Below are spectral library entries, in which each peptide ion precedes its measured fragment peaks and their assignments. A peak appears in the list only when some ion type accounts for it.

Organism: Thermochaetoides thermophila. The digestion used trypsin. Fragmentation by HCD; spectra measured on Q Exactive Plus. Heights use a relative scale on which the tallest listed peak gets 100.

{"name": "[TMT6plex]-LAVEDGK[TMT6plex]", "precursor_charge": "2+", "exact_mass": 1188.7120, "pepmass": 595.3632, "peakList": [[230.169,100,"intact tag"],[315.259,20,"a1"],[343.253,33,"b1"],[376.275,30,"y1"],[414.290,33,"b2"],[433.296,74,"y2"],[513.364,16,"b3"],[530.312,11,"y3-H2O"],[548.323,16,"y3"],[586.360,9,"precursor-H2O^2"],[642.404,15,"b4"],[677.367,26,"y4"],[757.427,53,"b5"],[776.435,26,"y5"],[814.444,10,"b6"],[847.470,54,"y6"]]}
Certainty: 0.99

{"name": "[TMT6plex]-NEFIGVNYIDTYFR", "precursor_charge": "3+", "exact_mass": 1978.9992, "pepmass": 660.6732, "peakList": [[120.080,19,"immonium F"],[136.075,32,"immonium Y"],[157.097,5,"internal GV"],[175.118,12,"y1"],[214.118,3,"internal VN"],[230.169,6,"intact tag"],[250.118,10,"internal NY-CO"],[271.139,4,"internal GVN"],[278.113,4,"internal NY"],[305.160,7,"y2-NH3"],[322.186,5,"y2"],[344.212,4,"b1"],[445.261,4,"a2"],[468.223,3,"y3-NH3"],[473.254,37,"b2"],[485.249,6,"y3"],[586.297,41,"y4"],[592.328,8,"a3"],[602.311,3,"b3-H2O"],[620.323,69,"b3"],[683.313,5,"y5-H2O"],[684.298,3,"y5-NH3"],[701.324,67,"y5"],[705.413,8,"a4"],[733.406,34,"b4"],[790.428,100,"b5"],[814.408,47,"y6"],[861.501,7,"a6"],[889.497,23,"b6"],[975.545,2,"a7"],[977.470,22,"y7"],[1003.539,31,"b7"],[1074.486,8,"y8-NH3"],[1091.513,30,"y8"],[1166.601,3,"b8"],[1230.575,4,"y10-NH3"],[1247.603,7,"y10"]]}
Certainty: 0.99

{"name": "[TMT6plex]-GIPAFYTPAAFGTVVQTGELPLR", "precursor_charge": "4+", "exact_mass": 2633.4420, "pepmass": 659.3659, "peakList": [[120.080,41,"immonium F"],[136.075,59,"immonium Y"],[169.097,17,"internal PA"],[175.118,9,"y1"],[230.169,7,"intact tag"],[240.133,24,"internal PAA"],[243.133,7,"internal EL"],[265.117,8,"internal YT"],[368.228,8,"y3-NH3"],[385.254,20,"y3"],[387.202,10,"internal PAAF"],[400.274,28,"b2"],[448.253,9,"y8-H2O^2"],[498.338,19,"y4"],[545.270,8,"internal PAAFGT"],[568.364,54,"b4"],[627.382,9,"y5"],[684.403,49,"y6"],[687.438,11,"a5"],[715.433,100,"b5"],[785.450,60,"y7"],[878.495,30,"b6"],[895.499,7,"y8-H2O"],[896.487,13,"y8-NH3"],[913.508,41,"y8"],[979.543,43,"b7"],[1012.573,29,"y9"],[1111.644,9,"y10"],[1269.708,15,"y12"]]}
Certainty: 0.99

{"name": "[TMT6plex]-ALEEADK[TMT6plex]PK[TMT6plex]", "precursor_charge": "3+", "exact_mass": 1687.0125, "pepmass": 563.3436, "peakList": [[230.170,58,"intact tag"],[273.212,7,"a1"],[301.207,18,"b1"],[376.275,17,"y1"],[414.291,10,"b2"],[415.796,100,"y3^2"],[455.317,10,"y2-H2O"],[473.328,46,"y2"],[508.828,17,"y5^2"],[543.334,15,"b3"],[557.342,6,"precursor-H2O^3"],[573.349,11,"y6^2"],[608.356,19,"b7^2"],[637.871,12,"y7^2"],[672.374,15,"b4"],[694.413,19,"y8^2"],[743.415,6,"b5"],[830.588,4,"y3"],[858.440,60,"b6"]]}
Certainty: 0.99

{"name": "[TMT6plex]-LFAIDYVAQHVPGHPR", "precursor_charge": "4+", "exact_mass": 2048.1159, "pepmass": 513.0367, "peakList": [[110.071,12,"immonium H"],[120.080,11,"immonium F"],[136.075,30,"immonium Y"],[175.119,3,"y1"],[209.139,5,"internal HV-CO"],[229.118,5,"internal ID"],[230.170,8,"intact tag"],[237.134,6,"internal HV"],[251.102,11,"internal DY-CO"],[272.171,11,"y2"],[279.097,10,"internal DY"],[315.258,4,"a1"],[337.161,12,"internal AQH"],[343.253,14,"b1"],[378.165,6,"internal DYV"],[400.218,7,"y7^2"],[436.229,10,"internal VAQH"],[466.253,4,"y4"],[490.321,41,"b2"],[499.766,12,"y9^2"],[533.363,8,"a3"],[546.277,4,"y5-NH3"],[549.300,10,"y10^2"],[561.358,97,"b3"],[563.303,100,"y5"],[630.833,7,"y11^2"],[662.372,24,"y6"],[674.443,13,"b4"],[688.346,13,"y12^2"],[789.469,44,"b5"],[799.430,26,"y7"],[927.489,7,"y8"],[952.533,7,"b6"],[998.525,11,"y9"]]}
Certainty: 0.99